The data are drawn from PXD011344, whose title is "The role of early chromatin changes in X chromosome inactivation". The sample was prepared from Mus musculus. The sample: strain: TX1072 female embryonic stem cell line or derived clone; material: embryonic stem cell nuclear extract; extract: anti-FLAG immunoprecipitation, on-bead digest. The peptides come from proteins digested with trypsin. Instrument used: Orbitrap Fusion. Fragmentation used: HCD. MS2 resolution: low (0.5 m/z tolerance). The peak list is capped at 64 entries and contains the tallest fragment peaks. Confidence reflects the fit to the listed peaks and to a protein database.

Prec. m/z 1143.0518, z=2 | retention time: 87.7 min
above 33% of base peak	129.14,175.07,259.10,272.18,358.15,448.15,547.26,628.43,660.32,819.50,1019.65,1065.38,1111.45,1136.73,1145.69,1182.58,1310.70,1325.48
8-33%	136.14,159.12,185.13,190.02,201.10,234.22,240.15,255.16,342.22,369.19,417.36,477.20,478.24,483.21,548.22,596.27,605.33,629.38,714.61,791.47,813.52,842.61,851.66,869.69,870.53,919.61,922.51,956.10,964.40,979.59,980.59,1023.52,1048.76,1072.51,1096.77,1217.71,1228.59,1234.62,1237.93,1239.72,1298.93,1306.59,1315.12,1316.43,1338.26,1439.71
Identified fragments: y2 +SK 234.22; y4 +KD 477.20; y5 +Q 605.33; y7 +TL 819.50; y9 +TV 1019.65; y10 +Y 1182.58; y11 +Q 1310.70; y12 +E 1439.71; y13++ +W 813.52; y15++ +VI 919.61; y17++ +EE 1048.76; b1 +(ac)-M(ox) 190.02; b3 +EE 448.15; b4 +V 547.26; b5 +I 660.32; y1-H2O 129.14; imm(Y) 136.14; imm(W) 159.12; b4 iso1 548.22
Likeliest peptide: (ac)-M(ox)EEVIWEQYTVTLQKDSK
Confidence: 99%
Runners-up: none close
PTMs: acetylation on the N-terminus and oxidation on M1 | Mass error: -1.9 ppm | Backbone bonds with an ion: 12 of 17 | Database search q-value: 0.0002 | Taxon: Mus musculus | Observed mass: 2284.089 Da | Stretches of unproven order: T10-V11, T12-L13, K15-D16, S17-K18